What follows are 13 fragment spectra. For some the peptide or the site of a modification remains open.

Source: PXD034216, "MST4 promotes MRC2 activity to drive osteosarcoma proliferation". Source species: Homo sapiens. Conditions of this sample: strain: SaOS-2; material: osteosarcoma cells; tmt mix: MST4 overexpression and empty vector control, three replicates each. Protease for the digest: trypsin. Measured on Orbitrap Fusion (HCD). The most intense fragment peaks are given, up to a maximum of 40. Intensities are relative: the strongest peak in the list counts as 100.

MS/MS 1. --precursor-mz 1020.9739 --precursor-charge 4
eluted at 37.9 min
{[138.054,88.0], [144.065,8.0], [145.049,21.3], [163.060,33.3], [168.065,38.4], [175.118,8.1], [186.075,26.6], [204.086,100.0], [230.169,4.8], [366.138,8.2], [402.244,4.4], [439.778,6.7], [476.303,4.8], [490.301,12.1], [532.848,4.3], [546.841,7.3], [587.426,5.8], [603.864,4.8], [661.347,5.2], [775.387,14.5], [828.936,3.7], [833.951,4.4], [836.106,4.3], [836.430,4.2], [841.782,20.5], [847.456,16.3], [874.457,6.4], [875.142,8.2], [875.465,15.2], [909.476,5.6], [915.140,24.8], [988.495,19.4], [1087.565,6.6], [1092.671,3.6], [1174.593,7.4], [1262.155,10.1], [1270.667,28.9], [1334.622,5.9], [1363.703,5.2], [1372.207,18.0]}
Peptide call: (+229.16)-K(+229.16)YQTLN(+1540.53)C(+57.02)SVNVNC(+57.02)VNIR (confidence 90%)
Ions assigned:
ion	m/z
y1+	175.118
y3+	402.244
y5+	661.347
y6+	775.387
y7+	874.457
y8+	988.495
y9+	1087.565
y10+	1174.593
y11+	1334.622
b1+	587.426
b3++	439.778
b4++	490.301
b5+	1092.671
b5++	546.841
b6++	603.864
b10++	833.951
oxonium HexNAc fragment	138.054
oxonium HexNAc fragment	144.065
oxonium HexNAc-2H2O	168.065
oxonium HexNAc-H2O	186.075
oxonium HexNAc	204.086
oxonium HexHexNAc	366.138
Y0+++	847.456
Y1+++	915.140
Y0++	1270.667
Y1++	1372.207
intact tag	230.169

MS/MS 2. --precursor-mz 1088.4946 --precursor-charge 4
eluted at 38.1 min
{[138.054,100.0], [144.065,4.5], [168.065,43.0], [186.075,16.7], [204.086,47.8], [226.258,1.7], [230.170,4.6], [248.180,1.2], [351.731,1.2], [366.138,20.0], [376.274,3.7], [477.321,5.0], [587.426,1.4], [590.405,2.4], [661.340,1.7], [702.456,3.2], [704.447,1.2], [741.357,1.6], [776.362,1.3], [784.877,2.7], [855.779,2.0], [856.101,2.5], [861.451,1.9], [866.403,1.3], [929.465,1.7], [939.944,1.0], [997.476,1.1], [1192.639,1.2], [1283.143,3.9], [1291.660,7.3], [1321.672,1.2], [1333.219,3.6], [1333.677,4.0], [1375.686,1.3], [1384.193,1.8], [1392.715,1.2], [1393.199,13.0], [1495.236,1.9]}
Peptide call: (+229.16)-K(+229.16)DTC(+57.02)TQEC(+57.02)SYFNITK(+229.16), glycosylated (about 1769 Da of glycan, composition uncertain) (confidence 90%)
Ions assigned:
ion	m/z
y1+	376.274
y2+	477.321
y3+	590.405
y4+	704.447
b1+	587.426
b2+	702.456
b2++	351.731
b6+	1192.639
b7+	1321.672
b7++	661.340
b8++	741.357
b9++	784.877
b10++	866.403
b11++	939.944
b9-NH3++	776.362
oxonium HexNAc fragment	138.054
oxonium HexNAc fragment	144.065
oxonium HexNAc-2H2O	168.065
oxonium HexNAc-H2O	186.075
oxonium HexNAc	204.086
oxonium HexHexNAc	366.138
Y0+++	861.451
Y0++	1291.660
Y1++	1393.199
intact tag	230.170

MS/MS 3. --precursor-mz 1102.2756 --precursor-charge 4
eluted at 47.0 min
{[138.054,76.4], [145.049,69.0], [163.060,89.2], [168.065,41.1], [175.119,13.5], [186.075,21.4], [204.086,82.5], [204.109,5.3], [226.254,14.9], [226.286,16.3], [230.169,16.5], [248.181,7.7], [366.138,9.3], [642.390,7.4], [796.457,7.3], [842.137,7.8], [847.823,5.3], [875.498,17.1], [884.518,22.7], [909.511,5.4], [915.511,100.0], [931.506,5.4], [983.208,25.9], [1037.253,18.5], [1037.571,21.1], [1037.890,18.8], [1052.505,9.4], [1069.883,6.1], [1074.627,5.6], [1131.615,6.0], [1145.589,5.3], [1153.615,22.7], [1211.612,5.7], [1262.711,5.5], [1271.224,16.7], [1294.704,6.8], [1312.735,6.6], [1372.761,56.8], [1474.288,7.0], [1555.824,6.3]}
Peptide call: (+229.16)-TN(+1864.63)ITLVC(+57.02)K(+229.16)PGDLESAPVLR (confidence 90%)
Ions assigned:
ion	m/z
y1+	175.119
y6+	642.390
y8+	884.518
y11+	1153.615
oxonium HexNAc fragment	138.054
oxonium HexNAc-2H2O	168.065
oxonium HexNAc-H2O	186.075
oxonium HexNAc	204.086
oxonium HexHexNAc	366.138
Y0+++	847.823
Y1+++	915.511
Y2+++	983.208
Y0++	1271.224
Y1++	1372.761
Y2++	1474.288
intact tag	230.169

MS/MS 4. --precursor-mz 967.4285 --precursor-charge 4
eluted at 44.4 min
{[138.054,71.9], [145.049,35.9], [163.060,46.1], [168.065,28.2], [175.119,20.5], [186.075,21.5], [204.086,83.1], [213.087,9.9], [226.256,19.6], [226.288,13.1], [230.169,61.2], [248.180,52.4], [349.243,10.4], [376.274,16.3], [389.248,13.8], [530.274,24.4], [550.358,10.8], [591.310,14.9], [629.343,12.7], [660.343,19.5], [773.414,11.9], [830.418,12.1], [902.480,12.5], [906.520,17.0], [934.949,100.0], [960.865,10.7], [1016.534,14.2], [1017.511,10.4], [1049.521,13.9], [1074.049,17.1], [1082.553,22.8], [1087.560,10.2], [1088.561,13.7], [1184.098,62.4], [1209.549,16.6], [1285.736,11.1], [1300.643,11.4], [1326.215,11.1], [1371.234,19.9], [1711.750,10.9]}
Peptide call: (+229.16)-TLAGEN(+1702.58)QTAFEIEELNR (confidence 90%)
Ions assigned:
ion	m/z
y1+	175.119
y5+	660.343
y6+	773.414
y8+	1049.521
oxonium HexNAc fragment	138.054
oxonium HexNAc-2H2O	168.065
oxonium HexNAc-H2O	186.075
oxonium HexNAc	204.086
Y0++	1082.553
Y1++	1184.098
intact tag	230.169

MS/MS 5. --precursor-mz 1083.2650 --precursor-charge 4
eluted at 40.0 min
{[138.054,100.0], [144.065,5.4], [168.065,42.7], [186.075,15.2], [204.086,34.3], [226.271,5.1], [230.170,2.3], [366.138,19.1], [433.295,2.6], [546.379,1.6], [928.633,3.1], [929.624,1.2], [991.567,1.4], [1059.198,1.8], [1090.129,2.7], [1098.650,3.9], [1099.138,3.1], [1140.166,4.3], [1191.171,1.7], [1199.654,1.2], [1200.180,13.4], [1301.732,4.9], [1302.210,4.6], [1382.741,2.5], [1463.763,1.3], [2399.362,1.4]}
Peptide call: (+229.16)-IK(+229.16)LDNYSTQELGK(+229.16) with an N-glycan of about 2134 Da, composition not settled (confidence 90%)
Ions assigned:
ion	m/z
y2+	433.295
y3+	546.379
y7+	991.567
b4+	928.633
oxonium HexNAc fragment	138.054
oxonium HexNAc fragment	144.065
oxonium HexNAc-2H2O	168.065
oxonium HexNAc-H2O	186.075
oxonium HexNAc	204.086
oxonium HexHexNAc	366.138
Y0++	1098.650
Y1++	1200.180
Y2++	1301.732
Y3++	1382.741
Y4++	1463.763
Y1+	2399.362
intact tag	230.170

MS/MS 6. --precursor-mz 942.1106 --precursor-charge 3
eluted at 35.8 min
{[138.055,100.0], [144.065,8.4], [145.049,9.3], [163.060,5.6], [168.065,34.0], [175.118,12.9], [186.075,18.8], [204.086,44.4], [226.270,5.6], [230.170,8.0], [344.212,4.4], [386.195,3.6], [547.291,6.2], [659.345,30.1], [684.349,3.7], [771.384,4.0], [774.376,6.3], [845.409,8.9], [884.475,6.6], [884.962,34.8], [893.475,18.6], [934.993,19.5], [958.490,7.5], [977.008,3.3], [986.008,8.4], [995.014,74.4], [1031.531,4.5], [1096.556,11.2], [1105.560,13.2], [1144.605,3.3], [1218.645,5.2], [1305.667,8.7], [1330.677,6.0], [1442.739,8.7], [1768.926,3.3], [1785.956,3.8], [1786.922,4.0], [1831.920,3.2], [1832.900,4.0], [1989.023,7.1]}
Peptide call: (+229.16)-N(+1038.38)HSIFLADINQER (confidence 90%)
Ions assigned:
ion	m/z
y1+	175.118
y5+	659.345
y6+	774.376
y7+	845.409
y8+	958.490
y9+	1105.560
y10+	1218.645
y11+	1305.667
y12+	1442.739
b1+	344.212
oxonium HexNAc fragment	138.055
oxonium HexNAc fragment	144.065
oxonium HexNAc-2H2O	168.065
oxonium HexNAc-H2O	186.075
oxonium HexNAc	204.086
Y0++	893.475
Y1++	995.014
Y2++	1096.556
Y1+	1989.023
intact tag	230.170

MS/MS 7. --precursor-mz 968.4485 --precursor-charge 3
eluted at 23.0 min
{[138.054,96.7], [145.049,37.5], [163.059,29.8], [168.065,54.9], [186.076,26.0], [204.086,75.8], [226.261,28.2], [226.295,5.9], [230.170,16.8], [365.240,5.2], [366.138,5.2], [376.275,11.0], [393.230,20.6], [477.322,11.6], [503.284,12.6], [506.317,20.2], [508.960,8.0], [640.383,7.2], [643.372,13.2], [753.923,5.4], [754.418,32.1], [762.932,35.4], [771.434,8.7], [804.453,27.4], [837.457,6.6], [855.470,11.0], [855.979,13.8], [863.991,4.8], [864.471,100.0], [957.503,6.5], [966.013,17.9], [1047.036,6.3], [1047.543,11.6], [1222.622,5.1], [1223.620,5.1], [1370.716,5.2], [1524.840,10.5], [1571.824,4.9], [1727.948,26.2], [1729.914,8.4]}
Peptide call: (+229.16)-YIHQN(+1378.48)YTK(+229.16) (confidence 90%)
Ions assigned:
ion	m/z
y1+	376.275
y2+	477.322
y3+	640.383
y4+	754.418
b1+	393.230
b2+	506.317
b3+	643.372
b4+	771.434
y5-H2O+	864.471
a1+	365.240
oxonium HexNAc fragment	138.054
oxonium HexNAc-2H2O	168.065
oxonium HexNAc-H2O	186.076
oxonium HexNAc	204.086
oxonium HexHexNAc	366.138
Y0+++	508.960
Y0++	762.932
Y2++	966.013
Y3++	1047.036
Y0+	1524.840
Y1+	1727.948
intact tag	230.170
Y3++ isotope	1047.543

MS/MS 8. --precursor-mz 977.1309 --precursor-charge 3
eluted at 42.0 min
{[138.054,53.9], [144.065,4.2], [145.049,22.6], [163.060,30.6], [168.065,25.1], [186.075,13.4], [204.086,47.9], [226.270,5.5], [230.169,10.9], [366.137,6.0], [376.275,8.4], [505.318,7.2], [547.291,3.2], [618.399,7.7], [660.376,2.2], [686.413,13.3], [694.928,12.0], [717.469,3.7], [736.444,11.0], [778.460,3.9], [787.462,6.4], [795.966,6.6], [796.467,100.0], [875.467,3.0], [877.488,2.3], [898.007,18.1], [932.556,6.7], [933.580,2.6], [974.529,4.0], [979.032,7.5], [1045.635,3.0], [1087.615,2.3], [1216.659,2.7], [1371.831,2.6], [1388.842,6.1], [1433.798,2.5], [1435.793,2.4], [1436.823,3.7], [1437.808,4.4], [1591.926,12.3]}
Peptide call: (+229.16)-N(+1540.53)ISQVLEK(+229.16) (confidence 90%)
Ions assigned:
ion	m/z
y1+	376.275
y2+	505.318
y3+	618.399
y4+	717.469
y6+	932.556
y7+	1045.635
oxonium HexNAc fragment	138.054
oxonium HexNAc fragment	144.065
oxonium HexNAc-2H2O	168.065
oxonium HexNAc-H2O	186.075
oxonium HexNAc	204.086
oxonium HexHexNAc	366.137
Y0++	694.928
Y1++	796.467
Y2++	898.007
Y3++	979.032
Y0+	1388.842
Y1+	1591.926
intact tag	230.169

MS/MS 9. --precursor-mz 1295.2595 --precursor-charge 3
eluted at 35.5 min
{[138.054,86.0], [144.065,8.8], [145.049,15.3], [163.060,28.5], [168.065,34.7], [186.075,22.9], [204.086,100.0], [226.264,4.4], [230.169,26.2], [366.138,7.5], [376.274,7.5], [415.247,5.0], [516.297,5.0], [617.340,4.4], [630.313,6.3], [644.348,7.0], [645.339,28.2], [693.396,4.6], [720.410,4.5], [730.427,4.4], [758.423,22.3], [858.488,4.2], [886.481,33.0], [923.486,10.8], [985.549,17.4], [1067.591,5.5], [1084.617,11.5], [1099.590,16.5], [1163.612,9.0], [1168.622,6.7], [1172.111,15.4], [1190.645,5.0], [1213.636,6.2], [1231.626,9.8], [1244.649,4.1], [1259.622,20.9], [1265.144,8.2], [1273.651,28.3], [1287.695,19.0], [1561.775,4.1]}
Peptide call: (+229.16)-GQTEIQVNC(+57.02)PPAVTEN(+1540.53)K(+229.16) (confidence 90%)
Ions assigned:
ion	m/z
y1+	376.274
y4+	720.410
y8+	1084.617
y9+	1244.649
b2+	415.247
b3+	516.297
b4+	645.339
b5+	758.423
b6+	886.481
b7+	985.549
b8+	1099.590
b9+	1259.622
y8-NH3+	1067.591
a4+	617.340
a5+	730.427
a6+	858.488
a9+	1231.626
oxonium HexNAc fragment	138.054
oxonium HexNAc fragment	144.065
oxonium HexNAc-2H2O	168.065
oxonium HexNAc-H2O	186.075
oxonium HexNAc	204.086
oxonium HexHexNAc	366.138
Y0++	1172.111
Y1++	1273.651
intact tag	230.169

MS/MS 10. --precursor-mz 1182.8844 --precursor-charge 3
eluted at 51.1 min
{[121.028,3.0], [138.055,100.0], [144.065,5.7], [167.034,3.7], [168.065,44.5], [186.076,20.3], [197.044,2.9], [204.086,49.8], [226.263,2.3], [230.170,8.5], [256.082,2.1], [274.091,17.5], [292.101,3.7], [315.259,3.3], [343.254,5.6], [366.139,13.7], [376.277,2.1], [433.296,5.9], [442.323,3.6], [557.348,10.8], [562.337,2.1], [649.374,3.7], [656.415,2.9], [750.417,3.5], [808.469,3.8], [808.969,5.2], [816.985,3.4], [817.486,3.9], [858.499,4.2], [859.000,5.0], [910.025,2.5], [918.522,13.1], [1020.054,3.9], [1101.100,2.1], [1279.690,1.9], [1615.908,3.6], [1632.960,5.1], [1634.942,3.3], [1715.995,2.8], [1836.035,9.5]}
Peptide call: (+229.16)-IVDVN(+1913.68)LTSEGK(+229.16) (confidence 90%)
Ions assigned:
ion	m/z
y1+	376.277
y2+	433.296
y3+	562.337
y4+	649.374
y5+	750.417
b1+	343.254
b2+	442.323
b3+	557.348
b4+	656.415
a1+	315.259
oxonium HexNAc fragment	138.055
oxonium HexNAc fragment	144.065
oxonium HexNAc-2H2O	168.065
oxonium HexNAc-H2O	186.076
oxonium HexNAc	204.086
oxonium NeuAc-H2O	274.091
oxonium NeuAc	292.101
oxonium HexHexNAc	366.139
Y0++	816.985
Y1++	918.522
Y2++	1020.054
Y3++	1101.100
Y0+	1632.960
Y1+	1836.035
intact tag	230.170
Y0++ isotope	817.486

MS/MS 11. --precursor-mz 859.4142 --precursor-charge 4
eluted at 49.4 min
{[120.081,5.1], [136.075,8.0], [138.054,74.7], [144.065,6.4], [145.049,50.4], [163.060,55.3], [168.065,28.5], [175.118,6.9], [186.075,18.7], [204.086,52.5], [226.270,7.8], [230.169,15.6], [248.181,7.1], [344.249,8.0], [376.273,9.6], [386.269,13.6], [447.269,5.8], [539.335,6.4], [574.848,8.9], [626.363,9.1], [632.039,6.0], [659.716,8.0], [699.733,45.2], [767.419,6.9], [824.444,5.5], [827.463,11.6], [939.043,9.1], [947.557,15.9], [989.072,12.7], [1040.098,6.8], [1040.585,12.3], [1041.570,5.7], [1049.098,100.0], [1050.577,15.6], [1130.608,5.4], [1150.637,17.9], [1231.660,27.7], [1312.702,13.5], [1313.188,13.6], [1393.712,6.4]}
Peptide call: (+229.16)-RPPLAELAALN(+1540.53)LSGSR (confidence 90%)
Ions assigned:
ion	m/z
y1+	175.118
y11+	1130.608
b1+	386.269
b6++	447.269
b8++	539.335
b9++	574.848
oxonium HexNAc fragment	138.054
oxonium HexNAc fragment	144.065
oxonium HexNAc-2H2O	168.065
oxonium HexNAc-H2O	186.075
oxonium HexNAc	204.086
Y0+++	632.039
Y1+++	699.733
Y2+++	767.419
Y0++	947.557
Y1++	1049.098
Y2++	1150.637
Y3++	1231.660
Y5++	1393.712
intact tag	230.169

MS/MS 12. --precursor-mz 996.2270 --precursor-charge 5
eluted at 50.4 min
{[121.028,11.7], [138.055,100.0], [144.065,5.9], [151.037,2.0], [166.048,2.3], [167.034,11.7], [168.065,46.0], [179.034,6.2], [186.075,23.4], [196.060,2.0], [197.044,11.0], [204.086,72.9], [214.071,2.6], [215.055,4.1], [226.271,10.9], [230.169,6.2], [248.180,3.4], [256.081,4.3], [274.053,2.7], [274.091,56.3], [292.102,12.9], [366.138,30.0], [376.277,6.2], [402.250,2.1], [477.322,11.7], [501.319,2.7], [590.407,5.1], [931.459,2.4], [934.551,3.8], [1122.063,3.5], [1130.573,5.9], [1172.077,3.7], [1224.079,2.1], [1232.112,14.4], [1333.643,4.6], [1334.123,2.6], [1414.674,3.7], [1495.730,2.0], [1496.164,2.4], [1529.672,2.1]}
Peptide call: (+229.16)-TAVNC(+57.02)SSDFDAC(+57.02)LITK(+229.16) with an N-glycan of about 2717 Da, composition not settled (confidence 90%)
Ions assigned:
ion	m/z
y1+	376.277
y2+	477.322
y3+	590.407
y6+	934.551
b2+	402.250
b3+	501.319
b7-H2O+	931.459
oxonium HexNAc fragment	138.055
oxonium HexNAc fragment	144.065
oxonium HexNAc-2H2O	168.065
oxonium HexNAc-H2O	186.075
oxonium HexNAc	204.086
oxonium NeuAc-H2O	274.091
oxonium NeuAc	292.102
oxonium HexHexNAc	366.138
Y0++	1130.573
Y1++	1232.112
Y2++	1333.643
Y3++	1414.674
Y4++	1495.730
intact tag	230.169

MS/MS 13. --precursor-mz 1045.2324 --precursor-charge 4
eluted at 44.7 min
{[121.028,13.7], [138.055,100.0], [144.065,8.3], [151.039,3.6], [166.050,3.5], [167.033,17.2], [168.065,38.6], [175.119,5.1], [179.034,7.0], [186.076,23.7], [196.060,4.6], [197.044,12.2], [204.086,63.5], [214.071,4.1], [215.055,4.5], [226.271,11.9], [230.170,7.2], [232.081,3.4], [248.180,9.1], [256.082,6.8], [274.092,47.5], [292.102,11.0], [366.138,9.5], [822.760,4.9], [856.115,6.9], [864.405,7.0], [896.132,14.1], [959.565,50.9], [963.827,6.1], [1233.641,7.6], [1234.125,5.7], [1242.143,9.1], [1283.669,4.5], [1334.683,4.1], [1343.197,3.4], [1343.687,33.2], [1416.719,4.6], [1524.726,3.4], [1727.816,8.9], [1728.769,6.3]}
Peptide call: unknown